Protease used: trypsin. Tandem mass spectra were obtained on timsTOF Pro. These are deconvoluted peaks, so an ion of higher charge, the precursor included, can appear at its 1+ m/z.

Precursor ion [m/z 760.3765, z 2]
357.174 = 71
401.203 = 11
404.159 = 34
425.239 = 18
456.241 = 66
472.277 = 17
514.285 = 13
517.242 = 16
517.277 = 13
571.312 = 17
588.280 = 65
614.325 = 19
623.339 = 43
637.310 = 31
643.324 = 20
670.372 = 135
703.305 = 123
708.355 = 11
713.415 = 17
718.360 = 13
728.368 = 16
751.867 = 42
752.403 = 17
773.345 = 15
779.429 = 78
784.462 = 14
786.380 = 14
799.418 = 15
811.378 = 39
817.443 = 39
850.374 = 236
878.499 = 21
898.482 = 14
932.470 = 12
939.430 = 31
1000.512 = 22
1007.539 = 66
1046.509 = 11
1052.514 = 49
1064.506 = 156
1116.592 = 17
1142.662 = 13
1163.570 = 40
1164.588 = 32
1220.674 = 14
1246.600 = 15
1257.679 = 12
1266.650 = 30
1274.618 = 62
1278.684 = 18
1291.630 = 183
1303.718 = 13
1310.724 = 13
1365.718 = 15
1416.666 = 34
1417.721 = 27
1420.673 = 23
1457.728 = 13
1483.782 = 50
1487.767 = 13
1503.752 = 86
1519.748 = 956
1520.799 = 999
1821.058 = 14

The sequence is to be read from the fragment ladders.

The 2+ precursor at m/z 760.3765 corresponds to a neutral mass of 1518.738 Da.

y series (read from the C-terminus; start 19.018, water plus a proton):
y(n) 404.159: +385.141 = an unassigned stretch
y(n) 517.242: +113.083 = L/I
y(n) 588.280: +71.038 = A
y(n) 703.305: +115.025 = D
y(n) 850.374: +147.069 = F
y(n) 1064.506: +214.132 = perhaps L/I + T (order unknown)
y(n) 1163.570: +99.064 = V
y(n) 1291.630: +128.060 = Q
y(n) 1420.673: +129.043 = E
Delta mass, final y ion to intact peptide (MH+): 99.07 = V

b ions in order from the N-terminus, measured from a proton (1.007):
b(n) 357.174: +356.167 = an unassigned stretch
b(n) 456.241: +99.067 = V
b(n) 670.372: +214.131 = perhaps L/I + T (order unknown)
b(n) 817.443: +147.071 = F
b(n) 932.470: +115.027 = D
b(n) 1116.592: +184.122 = perhaps A + L/I (order unknown)
Going from the last b ion to the whole peptide (MH+ minus water): 385.14 = an unassigned stretch

Result: VEQV[214.131]FDAL[385.141], incomplete where a mass is shown. L stands for leucine or isoleucine, which have the same mass.

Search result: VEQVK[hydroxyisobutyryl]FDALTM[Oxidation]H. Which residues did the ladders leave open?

The gap of 214.131 is K[hydroxyisobutyryl], calculated 214.132.
The gap of 385.141 is TM[Oxidation]H, calculated 385.142.
Its calculated mass is 1518.739 Da, and the precursor gives 1518.738.

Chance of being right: 0.90
Matched peaks: 404.159 y3, 517.242 y4, 588.280 y5, 703.305 y6, 850.374 y7, 1064.506 y8, 1163.570 y9, 1291.630 y10, 1420.673 y11, 357.174 b3, 456.241 b4, 670.372 b5, 817.443 b6, 932.470 b7, 1116.592 b9, 786.380 y7-CH4SO, 1000.512 y8-CH4SO, 637.310 y10-H2O²⁺, 751.867 precursor-NH3²⁺, 1519.748 precursor, 401.203 DALT internal